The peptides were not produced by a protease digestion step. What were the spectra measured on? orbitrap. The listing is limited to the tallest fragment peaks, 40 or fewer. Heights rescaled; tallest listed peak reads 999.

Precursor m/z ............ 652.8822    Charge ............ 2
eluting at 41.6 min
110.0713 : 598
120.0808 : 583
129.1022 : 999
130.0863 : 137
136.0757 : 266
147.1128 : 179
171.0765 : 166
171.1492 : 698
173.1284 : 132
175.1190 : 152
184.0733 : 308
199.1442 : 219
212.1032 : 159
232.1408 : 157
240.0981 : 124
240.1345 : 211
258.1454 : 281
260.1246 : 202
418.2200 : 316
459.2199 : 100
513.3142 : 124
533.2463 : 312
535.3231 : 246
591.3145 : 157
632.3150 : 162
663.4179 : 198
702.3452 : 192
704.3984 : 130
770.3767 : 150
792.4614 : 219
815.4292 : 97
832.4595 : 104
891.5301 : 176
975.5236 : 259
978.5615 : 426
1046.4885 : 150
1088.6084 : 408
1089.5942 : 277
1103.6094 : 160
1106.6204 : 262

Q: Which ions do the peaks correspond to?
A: 120.0808 immonium F, 129.1022 y1-H2O, 130.0863 y1-NH3, 147.1128 y1, 171.1492 a2, 199.1442 b2, 258.1454 y2-NH3, 535.3231 y4, 663.4179 y5, 792.4614 y6, 891.5301 y7, 978.5615 y8, 1088.6084 y9-H2O, 1089.5942 y9-NH3, 1106.6204 y9

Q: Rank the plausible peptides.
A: VVQSVEKFIQK (99%)

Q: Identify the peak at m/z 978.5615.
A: For m/z 978.5615, the assignment is y8: the last 8 residues (SVEKFIQK), charge 1+.

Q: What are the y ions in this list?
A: y1, y4, y5, y6, y7, y8 and y9.

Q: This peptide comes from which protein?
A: SR-related and CTD-associated factor 8 (SCAF8, Q9UPN6), residues 43 to 53.